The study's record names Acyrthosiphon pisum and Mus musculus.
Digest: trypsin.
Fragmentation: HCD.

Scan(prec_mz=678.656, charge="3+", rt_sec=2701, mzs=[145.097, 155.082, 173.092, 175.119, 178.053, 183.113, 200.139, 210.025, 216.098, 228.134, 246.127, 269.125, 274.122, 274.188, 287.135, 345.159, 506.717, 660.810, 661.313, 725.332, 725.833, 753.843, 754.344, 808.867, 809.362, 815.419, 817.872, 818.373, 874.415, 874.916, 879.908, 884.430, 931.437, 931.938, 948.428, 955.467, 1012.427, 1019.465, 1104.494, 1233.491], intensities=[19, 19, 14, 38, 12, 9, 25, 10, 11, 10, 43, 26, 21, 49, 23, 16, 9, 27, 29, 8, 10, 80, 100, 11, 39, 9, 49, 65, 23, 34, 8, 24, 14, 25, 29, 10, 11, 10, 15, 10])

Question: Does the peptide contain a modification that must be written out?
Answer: Yes - carbamidomethylation on C10 and carbamidomethylation on C12.

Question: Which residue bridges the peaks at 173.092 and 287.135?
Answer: The two peaks differ by 114.043; this matches asparagine (N), residue mass 114.043.

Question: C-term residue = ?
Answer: R, that is, arginine.

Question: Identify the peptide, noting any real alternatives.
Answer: ATNLQGEAQC(cam)EC(cam)RLEVR - firm, 99%

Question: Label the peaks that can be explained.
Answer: 175.119 (y(1) +R), 274.188 (y(2) +V), 660.810 (y(10)^2+), 725.332 (y(11)^2+ +E), 753.843 (y(12)^2+ +G), 817.872 (y(13)^2+ +Q), 874.415 (y(14)^2+ +L), 931.437 (y(15)^2+ +N), 173.092 (b(2) +AT), 287.135 (b(3) +N), 815.419 (y(6)-NH3), 1104.494 (y(8)-NH3), 808.867 (y(13)-H2O^2+), 809.362 (y(13)-NH3^2+), 155.082 (b(2)-H2O), 269.125 (b(3)-H2O), 145.097 (a(2)), 200.139 (int(NL-CO)), 216.098 (int(TN)), 228.134 (int(NL)), 661.313 (y(10)^2+ iso1), 725.833 (y(11)^2+ iso1), 754.344 (y(12)^2+ iso1), 818.373 (y(13)^2+ iso1), 874.916 (y(14)^2+ iso1), 931.938 (y(15)^2+ iso1)

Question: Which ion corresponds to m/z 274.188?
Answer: Peak m/z 274.188 -> y(2): the last 2 residues (VR), charge 1+.

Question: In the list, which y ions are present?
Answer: y1, y2, y10, y11, y12, y13, y14 and y15.

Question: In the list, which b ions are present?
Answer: b2 and b3.

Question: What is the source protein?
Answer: Myosin-binding protein C, cardiac-type (Mybpc3, O70468, Mus musculus), residues 1251 to 1267.